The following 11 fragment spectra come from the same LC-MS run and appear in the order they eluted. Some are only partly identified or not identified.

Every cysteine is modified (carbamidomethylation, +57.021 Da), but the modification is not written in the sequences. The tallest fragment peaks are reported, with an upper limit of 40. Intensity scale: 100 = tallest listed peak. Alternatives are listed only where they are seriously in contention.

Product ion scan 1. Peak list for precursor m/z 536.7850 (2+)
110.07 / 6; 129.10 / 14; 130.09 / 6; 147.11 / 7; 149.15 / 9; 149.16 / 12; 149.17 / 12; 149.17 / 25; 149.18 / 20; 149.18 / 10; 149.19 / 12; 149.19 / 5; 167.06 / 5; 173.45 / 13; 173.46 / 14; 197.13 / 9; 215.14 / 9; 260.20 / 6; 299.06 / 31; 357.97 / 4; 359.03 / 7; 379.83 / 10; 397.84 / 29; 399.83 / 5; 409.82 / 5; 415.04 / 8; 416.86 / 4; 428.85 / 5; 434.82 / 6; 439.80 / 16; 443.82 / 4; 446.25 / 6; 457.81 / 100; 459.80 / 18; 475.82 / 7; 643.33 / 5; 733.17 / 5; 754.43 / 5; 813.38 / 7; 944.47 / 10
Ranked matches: {"KPNNEETIK": "moderate"}
Annotation:
- y_1-H2O, 129.10
- y_1-NH3, 130.09
- y_1, 147.11
- y_2, 260.20
- b_7, 813.38
- y_8, 944.47

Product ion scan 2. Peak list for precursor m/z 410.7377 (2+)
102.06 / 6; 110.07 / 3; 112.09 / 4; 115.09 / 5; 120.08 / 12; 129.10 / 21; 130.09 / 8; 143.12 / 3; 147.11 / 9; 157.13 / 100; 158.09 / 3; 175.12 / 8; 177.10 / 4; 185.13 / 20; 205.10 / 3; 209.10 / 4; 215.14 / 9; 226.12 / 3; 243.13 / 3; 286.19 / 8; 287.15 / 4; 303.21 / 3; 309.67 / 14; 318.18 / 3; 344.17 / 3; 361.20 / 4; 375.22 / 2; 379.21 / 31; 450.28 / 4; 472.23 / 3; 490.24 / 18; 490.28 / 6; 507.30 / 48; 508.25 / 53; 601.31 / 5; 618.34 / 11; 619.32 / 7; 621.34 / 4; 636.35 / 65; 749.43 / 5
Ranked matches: {"ALEGFRK": "very high"}
Intensity explained: 74%; Bonds covered: 6 of 6; Residues the ladder does not order: none
Annotation:
- immonium E, 102.06
- immonium R-NH3, 112.09
- immonium F, 120.08
- y_1-H2O, 129.10
- y_1-NH3, 130.09
- y_1, 147.11
- a_2, 157.13
- internal-GF-CO, 177.10
- b_2, 185.13
- internal-GF, 205.10
- internal-LE-CO, 215.14
- internal-LE, 243.13
- y_2-NH3, 286.19
- y_2, 303.21
- y_5-H2O++, 309.67
- internal-GFR, 361.20
- y_6++, 375.22
- y_3, 450.28
- internal-EGFR, 490.24
- y_4-NH3, 490.28
- y_4, 507.30
- y_5-H2O, 618.34
- y_5-NH3, 619.32
- y_5, 636.35
- y_6, 749.43

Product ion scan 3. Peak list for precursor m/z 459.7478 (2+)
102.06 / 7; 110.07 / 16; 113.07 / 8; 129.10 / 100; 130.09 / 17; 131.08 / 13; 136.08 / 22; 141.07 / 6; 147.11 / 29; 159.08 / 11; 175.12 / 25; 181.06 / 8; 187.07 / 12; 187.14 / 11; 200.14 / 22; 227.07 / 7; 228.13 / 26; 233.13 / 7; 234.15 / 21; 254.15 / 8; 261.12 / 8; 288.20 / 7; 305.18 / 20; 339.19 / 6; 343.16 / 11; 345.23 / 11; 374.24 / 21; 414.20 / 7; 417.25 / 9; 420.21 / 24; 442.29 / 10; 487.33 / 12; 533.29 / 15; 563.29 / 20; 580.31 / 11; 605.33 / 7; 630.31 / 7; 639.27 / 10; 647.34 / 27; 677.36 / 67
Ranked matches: {"GTINIDASK": "very high"}
Intensity explained: 46%; Bonds covered: 7 of 8; Residues the ladder does not order: G1-T2
Annotation:
- y_1-H2O, 129.10
- y_1-NH3, 130.09
- a_2, 131.08
- b_2-H2O, 141.07
- y_1, 147.11
- b_2, 159.08
- y_2, 234.15
- b_3-H2O, 254.15
- y_3, 305.18
- internal-NID, 343.16
- internal-NIDA, 414.20
- y_4, 420.21
- y_5, 533.29
- y_6-NH3, 630.31
- y_6, 647.34

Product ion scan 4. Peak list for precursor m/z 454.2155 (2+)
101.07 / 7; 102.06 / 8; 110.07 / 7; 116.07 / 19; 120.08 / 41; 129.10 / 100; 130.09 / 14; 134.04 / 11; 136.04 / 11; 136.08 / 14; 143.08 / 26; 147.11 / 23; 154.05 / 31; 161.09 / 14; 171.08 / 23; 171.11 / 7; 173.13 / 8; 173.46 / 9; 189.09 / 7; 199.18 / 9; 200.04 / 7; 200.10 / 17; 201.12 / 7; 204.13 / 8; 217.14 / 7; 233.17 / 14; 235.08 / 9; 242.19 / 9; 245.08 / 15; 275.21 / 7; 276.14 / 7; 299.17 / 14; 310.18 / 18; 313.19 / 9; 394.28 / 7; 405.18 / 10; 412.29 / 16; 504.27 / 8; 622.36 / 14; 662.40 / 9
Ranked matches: unassigned

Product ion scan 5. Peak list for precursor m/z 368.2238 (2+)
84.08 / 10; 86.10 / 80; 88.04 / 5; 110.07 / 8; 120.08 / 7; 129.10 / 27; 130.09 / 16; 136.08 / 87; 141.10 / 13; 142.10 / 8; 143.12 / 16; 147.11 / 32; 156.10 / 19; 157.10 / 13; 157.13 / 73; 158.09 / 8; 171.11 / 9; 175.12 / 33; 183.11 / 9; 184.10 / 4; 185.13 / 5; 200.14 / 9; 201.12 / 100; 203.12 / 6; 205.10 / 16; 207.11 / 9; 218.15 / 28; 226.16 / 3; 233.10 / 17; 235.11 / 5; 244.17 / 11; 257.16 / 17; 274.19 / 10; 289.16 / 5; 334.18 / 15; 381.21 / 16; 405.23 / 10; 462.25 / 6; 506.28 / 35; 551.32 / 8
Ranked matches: {"AIGIYAK": "very low", "ALGIYAK": "very low"}
I/L variants: identical fragment masses.
Annotation for the leading candidate:
- immonium K-NH3, 84.08
- immonium L/I, 86.10
- y_1-H2O, 129.10
- y_1-NH3, 130.09
- immonium Y, 136.08
- internal-IG-CO, 143.12
- y_1, 147.11
- a_2, 157.13
- internal-IG, 171.11
- b_2, 185.13
- y_2-H2O, 200.14
- y_2-NH3, 201.12
- internal-YA-CO, 207.11
- y_2, 218.15
- internal-YA, 235.11
- internal-GIY, 334.18
- y_3, 381.21
- y_5, 551.32

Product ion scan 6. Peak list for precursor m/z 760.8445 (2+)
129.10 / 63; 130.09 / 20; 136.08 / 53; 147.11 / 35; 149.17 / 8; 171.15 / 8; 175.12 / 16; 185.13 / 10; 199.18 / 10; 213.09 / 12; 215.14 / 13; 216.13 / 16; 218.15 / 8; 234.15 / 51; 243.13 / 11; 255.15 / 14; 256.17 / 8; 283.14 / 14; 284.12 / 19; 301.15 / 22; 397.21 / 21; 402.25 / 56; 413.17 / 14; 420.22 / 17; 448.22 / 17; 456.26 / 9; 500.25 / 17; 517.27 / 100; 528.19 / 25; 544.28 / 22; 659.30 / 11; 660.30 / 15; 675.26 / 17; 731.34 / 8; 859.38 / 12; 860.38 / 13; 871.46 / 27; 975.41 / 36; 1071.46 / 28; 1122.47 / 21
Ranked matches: unknown

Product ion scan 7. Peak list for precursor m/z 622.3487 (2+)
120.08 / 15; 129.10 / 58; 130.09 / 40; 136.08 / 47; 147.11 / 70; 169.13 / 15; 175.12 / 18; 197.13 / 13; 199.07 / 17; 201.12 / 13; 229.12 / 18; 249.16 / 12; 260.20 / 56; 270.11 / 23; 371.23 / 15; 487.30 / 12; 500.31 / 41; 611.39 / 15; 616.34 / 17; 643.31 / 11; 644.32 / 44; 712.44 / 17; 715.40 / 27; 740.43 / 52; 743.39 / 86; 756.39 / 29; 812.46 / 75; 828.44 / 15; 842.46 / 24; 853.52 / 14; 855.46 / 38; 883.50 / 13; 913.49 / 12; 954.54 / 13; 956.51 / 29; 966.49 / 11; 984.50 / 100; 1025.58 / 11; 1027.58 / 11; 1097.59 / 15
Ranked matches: {"KGIDNVLDEIK": "moderate"}
Annotation:
- y_1-H2O, 129.10
- y_1-NH3, 130.09
- y_1, 147.11
- internal-ID-CO, 201.12
- internal-ID, 229.12
- y_2, 260.20
- y_3-H2O, 371.23
- a_7, 712.44
- b_7, 740.43
- b_8, 855.46
- a_9, 956.51
- b_9-H2O, 966.49
- b_9, 984.50
- b_10, 1097.59
Probable co-eluting peptide: RMEVGAVVAAAPVENVVR (3+), giving y_1 175.12, y_4 487.30, y_5 616.34, b_6 644.32, b_7 743.39, y_7 812.46, b_8 842.46, y_8 883.50, b_9 913.49, y_9 954.54, y_10 1025.58

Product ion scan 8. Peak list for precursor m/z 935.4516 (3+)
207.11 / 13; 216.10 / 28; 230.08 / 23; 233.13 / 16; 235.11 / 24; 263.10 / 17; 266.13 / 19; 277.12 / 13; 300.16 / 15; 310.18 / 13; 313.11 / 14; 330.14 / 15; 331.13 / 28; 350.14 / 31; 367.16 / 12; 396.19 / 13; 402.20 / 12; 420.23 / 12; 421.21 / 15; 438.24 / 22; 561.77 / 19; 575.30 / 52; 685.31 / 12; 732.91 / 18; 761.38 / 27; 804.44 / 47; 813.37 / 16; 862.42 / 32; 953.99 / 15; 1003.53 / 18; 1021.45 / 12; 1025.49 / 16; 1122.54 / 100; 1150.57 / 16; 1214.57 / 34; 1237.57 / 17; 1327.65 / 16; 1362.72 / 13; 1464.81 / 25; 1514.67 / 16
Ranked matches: unassigned

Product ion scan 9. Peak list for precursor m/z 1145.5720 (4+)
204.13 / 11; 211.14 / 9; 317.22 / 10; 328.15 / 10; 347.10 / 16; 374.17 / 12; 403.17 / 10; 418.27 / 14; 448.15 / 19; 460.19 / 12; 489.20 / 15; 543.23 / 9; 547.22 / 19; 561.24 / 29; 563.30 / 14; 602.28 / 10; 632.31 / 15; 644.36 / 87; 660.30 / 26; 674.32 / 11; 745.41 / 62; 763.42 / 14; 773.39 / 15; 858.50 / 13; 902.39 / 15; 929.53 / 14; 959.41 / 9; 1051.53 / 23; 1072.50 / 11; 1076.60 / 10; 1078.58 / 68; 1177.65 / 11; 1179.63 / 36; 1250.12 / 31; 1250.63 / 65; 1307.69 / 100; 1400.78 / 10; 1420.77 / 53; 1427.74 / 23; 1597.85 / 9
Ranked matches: none found

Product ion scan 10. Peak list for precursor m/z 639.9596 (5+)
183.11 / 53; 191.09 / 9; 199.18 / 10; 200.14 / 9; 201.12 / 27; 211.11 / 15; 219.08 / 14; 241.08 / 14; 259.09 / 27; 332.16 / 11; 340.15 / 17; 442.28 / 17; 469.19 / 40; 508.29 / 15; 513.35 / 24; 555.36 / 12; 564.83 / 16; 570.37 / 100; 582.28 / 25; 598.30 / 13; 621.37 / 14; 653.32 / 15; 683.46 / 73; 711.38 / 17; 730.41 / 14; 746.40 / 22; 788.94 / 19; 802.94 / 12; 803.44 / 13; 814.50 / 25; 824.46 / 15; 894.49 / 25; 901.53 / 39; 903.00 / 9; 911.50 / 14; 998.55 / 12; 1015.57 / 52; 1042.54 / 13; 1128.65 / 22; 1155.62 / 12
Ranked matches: unassigned

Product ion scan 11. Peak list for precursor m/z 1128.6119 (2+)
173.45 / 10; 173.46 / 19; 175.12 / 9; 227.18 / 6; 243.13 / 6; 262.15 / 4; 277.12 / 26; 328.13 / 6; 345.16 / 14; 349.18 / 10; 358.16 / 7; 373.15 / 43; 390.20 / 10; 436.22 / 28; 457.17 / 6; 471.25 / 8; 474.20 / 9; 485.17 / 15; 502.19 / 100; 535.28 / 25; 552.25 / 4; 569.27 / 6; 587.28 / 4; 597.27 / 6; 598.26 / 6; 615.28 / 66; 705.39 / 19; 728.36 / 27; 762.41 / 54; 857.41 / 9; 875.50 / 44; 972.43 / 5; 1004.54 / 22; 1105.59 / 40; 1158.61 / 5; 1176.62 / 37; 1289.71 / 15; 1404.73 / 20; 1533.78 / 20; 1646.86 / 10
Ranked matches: not identified

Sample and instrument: Derived from Fusobacterium nucleatum subsp. nucleatum ATCC 23726. The study maps transcript 5' and 3' ends in Fusobacterium nucleatum and characterises FoxJ, a sigma E-dependent small RNA. Proteomics compared cells overexpressing FoxJ from a plasmid with empty-plasmid controls, by analysis of an excised SDS gel band and by label-free total proteome analysis. Sample details: strain: ATCC 23726; material: cells; genome: NZ_CP028109.1. The proteins were cleaved with trypsin. The peptide ions were fragmented by HCD; the mass spectrometer was Orbitrap Fusion.